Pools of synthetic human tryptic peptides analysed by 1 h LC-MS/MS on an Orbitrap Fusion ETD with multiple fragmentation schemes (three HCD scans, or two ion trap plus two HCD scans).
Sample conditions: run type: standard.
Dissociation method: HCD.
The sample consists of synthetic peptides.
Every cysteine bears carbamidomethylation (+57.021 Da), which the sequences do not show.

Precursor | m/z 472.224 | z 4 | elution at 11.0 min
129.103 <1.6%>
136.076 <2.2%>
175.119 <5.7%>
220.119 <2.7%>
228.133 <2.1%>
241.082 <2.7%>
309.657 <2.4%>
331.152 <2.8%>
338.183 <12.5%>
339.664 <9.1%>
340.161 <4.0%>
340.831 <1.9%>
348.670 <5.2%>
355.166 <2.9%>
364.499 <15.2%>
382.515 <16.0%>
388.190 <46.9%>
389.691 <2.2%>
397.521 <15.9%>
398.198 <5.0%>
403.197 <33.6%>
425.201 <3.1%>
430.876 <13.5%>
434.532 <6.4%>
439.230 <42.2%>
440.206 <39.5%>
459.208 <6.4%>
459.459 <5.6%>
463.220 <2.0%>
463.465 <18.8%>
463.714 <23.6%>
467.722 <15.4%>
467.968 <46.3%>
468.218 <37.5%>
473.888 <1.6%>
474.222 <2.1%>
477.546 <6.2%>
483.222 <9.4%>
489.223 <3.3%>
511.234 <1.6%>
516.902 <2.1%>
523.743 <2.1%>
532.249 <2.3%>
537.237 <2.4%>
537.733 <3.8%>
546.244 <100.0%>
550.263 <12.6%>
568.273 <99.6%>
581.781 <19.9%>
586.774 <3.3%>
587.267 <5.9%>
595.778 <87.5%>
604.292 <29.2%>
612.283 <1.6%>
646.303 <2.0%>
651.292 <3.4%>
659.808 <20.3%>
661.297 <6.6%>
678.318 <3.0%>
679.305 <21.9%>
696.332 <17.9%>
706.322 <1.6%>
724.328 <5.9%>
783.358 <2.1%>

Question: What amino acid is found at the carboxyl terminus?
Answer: Arginine, symbol R.

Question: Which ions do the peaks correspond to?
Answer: 175.119 [y1], 338.183 [y2], 439.230 [y3], 220.119 [y3++], 568.273 [y4], 696.332 [y5], 348.670 [y5++], 646.303 [b6], 783.358 [b7], 489.223 [b9++], 546.244 [b10++], 364.499 [b10+++], 595.778 [b11++], 397.521 [b11+++], 659.808 [b12++], 440.206 [b12+++], 724.328 [b13++], 483.222 [b13+++], 516.902 [b14+++], 550.263 [y4-H2O], 678.318 [y5-H2O], 679.305 [y5-NH3], 339.664 [y5-H2O++], 389.691 [y6-NH3++], 612.283 [y10-NH3++], 537.237 [b10-H2O++], 537.733 [b10-NH3++], 586.774 [b11-H2O++], 587.267 [b11-NH3++], 651.292 [b12-NH3++], 467.722 [precursor-H2O++++], 467.968 [precursor-NH3++++], 228.133 [internal VQ], 136.076 [imm. Y], 468.218 [precursor-NH3++++ M+1]

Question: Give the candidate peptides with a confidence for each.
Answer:
- SGKCNVHHGNVQETYR (prob. 99%)

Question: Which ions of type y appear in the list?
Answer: y1, y2, y3, y4 and y5.

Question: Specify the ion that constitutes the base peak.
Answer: The m/z 546.244 peak is b10++, meaning the first 10 residues (SGKCNVHHGN), charge 2+.